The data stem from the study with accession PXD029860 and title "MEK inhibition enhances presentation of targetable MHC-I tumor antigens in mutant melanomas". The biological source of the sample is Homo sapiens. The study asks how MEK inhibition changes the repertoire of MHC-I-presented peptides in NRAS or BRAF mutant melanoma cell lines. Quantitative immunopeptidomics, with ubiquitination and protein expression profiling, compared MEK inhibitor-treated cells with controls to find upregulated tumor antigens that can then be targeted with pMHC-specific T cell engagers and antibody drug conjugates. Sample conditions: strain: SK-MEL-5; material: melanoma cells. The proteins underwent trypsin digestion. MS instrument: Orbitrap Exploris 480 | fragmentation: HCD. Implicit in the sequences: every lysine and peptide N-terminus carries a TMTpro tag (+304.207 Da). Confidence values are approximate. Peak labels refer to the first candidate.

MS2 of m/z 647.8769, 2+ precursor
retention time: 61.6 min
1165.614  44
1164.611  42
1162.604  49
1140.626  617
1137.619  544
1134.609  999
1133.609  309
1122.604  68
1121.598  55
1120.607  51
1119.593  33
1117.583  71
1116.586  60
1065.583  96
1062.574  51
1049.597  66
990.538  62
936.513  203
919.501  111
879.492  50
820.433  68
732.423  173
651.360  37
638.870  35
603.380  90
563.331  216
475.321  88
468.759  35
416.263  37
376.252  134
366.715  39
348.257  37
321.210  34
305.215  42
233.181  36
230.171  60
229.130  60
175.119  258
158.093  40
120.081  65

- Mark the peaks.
  175.119 -> y1 +R | 416.263 -> y4 +GLA | 563.331 -> y5 +F | 820.433 -> y7 +QE | 919.501 -> y8 +V | 376.252 -> b1 +A | 475.321 -> b2 +V | 603.380 -> b3 +Q | 732.423 -> b4 +E | 879.492 -> b5 +F | 936.513 -> b6 +G | 1049.597 -> b7 +L | 158.093 -> y1-NH3 | 229.130 -> y2-NH3 | 348.257 -> a1 | 638.870 -> precursor-H2O^2 | 120.081 -> F immonium | 305.215 -> intact tag

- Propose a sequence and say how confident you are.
  1) AVQEFGLAR	very high, 99%

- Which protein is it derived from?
  PRELI domain-containing protein 1, mitochondrial (PRELID1, Q9Y255), residues 142 to 150.

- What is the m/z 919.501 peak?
  m/z 919.501 is due to y8, that is, the last 8 residues (VQEFGLAR), charge 1+.

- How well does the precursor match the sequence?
  The theoretical value, m/z 647.8756, yields a relative error of +2.1 ppm.